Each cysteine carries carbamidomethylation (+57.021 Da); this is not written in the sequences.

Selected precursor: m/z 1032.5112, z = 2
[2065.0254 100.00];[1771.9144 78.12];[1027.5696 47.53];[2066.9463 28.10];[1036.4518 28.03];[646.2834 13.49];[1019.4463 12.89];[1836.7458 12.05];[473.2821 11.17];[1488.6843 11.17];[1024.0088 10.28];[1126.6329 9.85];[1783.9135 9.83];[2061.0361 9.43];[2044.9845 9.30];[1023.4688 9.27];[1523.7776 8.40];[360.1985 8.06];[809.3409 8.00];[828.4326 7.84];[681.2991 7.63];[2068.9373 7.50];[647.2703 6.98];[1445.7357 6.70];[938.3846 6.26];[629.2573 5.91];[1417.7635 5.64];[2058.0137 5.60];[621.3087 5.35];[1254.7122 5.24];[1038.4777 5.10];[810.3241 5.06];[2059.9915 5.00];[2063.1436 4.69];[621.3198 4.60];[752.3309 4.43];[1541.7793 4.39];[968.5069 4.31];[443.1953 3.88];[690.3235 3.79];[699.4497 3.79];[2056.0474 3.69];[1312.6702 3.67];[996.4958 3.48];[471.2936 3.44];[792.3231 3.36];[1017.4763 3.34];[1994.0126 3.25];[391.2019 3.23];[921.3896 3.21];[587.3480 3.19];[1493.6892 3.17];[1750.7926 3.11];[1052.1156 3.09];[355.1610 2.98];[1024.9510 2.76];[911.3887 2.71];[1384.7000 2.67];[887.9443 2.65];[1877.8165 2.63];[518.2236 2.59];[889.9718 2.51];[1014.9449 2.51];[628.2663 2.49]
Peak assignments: internal PAGE (355.1610), y3 (360.1985), b4-H2O (443.1953), y4 (473.2821), b5 (518.2236), b6-H2O (629.2573), internal PAGEYQ (646.2834), b6 (647.2703), y6 (699.4497), b7-H2O (792.3231), b7 (810.3241), b8 (938.3846), b9-H2O (1019.4463), precursor-NH3++ (1024.0088), y9 (1027.5696), y10 (1126.6329), y11 (1254.7122), y12 (1417.7635), y16 (1771.9144)
Best hit: Q(+0.98)YPAGEYQVPCALIIGQR
Probability correct: 0.95
Calculated mass: 2063.0146 Da
Cleavages seen: 9 of 17
Neutral mass: 2063.008 Da
Order not fixed by the main ion series: Q1-Y2, P3-G5, P10-A12, G16-R18

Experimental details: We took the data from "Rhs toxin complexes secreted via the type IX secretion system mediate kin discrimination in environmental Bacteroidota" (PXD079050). Sample from Chryseobacterium nematophagum. Sample conditions: material: culture supernatant (secreted proteins); genotype: wild type; time: overnight culture; extract: TCA precipitation. Proteins were subjected to digestion with trypsin. Instrument for these spectra: timsTOF HT.